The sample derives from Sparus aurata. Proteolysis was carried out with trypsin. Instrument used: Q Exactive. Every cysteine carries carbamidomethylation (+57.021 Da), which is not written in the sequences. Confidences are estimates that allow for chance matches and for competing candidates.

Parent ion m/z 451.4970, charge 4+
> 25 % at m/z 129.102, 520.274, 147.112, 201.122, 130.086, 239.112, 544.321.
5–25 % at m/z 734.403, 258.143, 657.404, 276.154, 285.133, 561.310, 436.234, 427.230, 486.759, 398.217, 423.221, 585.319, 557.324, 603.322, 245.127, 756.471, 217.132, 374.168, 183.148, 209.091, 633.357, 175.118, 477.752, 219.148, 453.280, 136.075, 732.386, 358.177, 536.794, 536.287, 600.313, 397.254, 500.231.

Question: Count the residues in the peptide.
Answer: It has 15 residues.

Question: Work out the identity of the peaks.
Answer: y1 147.112, y2 276.154, y3 423.221, y4 520.274, y5 633.357, y6 734.403, y7^2+ 436.234, y8^2+ 486.759, y9^2+ 536.287, b5 585.319, b6 732.386, y1-H2O 129.102, y1-NH3 130.086, y2-H2O 258.143, y7-H2O^2+ 427.230, y8-H2O^2+ 477.752, a5 557.324, int(VT) 201.122, int(PF-CO) 217.132, int(TH) 239.112, int(PF) 245.127, int(PFE) 374.168, y9^2+ M+1 536.794

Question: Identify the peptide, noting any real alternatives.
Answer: LKVDEFVTHTLPFEK, secure

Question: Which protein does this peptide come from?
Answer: Alcohol dehydrogenase class-3 (P79896), residues 342 to 356 (not unique: other genes encoding it, 1).

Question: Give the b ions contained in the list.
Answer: b5 and b6.